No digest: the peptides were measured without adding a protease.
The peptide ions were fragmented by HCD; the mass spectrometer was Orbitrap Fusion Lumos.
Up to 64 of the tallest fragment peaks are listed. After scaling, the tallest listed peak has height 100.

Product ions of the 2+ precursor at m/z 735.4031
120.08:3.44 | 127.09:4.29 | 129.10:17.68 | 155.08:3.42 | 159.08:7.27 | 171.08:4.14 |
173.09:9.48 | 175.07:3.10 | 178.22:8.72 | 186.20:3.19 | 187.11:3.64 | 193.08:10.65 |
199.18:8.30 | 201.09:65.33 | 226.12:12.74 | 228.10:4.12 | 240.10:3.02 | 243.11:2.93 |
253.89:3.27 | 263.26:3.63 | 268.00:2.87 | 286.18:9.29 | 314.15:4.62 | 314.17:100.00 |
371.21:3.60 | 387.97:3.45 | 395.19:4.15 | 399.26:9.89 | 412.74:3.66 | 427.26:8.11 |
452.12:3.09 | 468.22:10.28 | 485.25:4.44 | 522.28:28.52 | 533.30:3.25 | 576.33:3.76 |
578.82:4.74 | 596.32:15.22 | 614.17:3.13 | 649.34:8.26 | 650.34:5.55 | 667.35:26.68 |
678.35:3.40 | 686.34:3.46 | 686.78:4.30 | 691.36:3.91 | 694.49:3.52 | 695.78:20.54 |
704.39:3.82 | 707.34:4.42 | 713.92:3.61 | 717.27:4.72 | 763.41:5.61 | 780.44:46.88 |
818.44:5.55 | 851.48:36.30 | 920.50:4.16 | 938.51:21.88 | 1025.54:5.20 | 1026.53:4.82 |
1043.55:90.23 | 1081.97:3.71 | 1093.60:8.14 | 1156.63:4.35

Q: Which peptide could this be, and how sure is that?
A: {"AEIIPQNQKAIASS": 0.99}

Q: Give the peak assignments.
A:
- 314.17: b3
- 1043.55: y10
- 201.09: b2
- 522.28: y10 2+
- 667.35: int. PQNQKA
- 596.32: int. PQNQK
- 226.12: int. PQ
- 193.08: y2
- 468.22: int. PQNQ
- 399.26: a4
- 173.09: a2
- 286.18: a3
- 1093.60: b10
- 427.26: b4
- 159.08: int. AS
- 818.44: y8
- 1025.54: y10-H2O
- 1026.53: y10-NH3
- 578.82: y11 2+
- 1156.63: y11
- 704.39: y7
- 576.33: y6
- 371.21: int. NQK
- 175.07: y2-H2O
- 243.11: int. QN

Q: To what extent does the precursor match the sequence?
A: Using the theoretical m/z of 735.4016, one obtains an error of +2.1 ppm.

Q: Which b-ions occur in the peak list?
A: b2, b3, b4 and b10.

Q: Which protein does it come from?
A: ATP synthase peripheral stalk subunit d, mitochondrial (ATP5PD, O75947), residues 17 to 30.

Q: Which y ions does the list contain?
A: y2, y6, y7, y8, y10 and y11.